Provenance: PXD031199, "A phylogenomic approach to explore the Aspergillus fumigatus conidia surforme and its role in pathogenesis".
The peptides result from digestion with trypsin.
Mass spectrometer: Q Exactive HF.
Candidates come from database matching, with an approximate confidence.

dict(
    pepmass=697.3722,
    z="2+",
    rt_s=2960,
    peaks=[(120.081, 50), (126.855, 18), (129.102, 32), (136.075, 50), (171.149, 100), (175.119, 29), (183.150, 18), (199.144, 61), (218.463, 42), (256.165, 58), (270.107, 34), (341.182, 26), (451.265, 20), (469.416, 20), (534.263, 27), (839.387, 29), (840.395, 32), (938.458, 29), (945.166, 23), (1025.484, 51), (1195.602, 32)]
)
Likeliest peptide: VVGISVGSEDLYR, high
Mods: none
Explained intensity: 59%
Order not shown by the fragments: G7-D10, L11-Y12
Fragment assignments: 136.075 Y immonium; 171.149 a(2); 175.119 y(1); 199.144 b(2); 256.165 b(3); 451.265 y(3); 839.387 y(7); 938.458 y(8); 1025.484 y(9); 1195.602 y(11)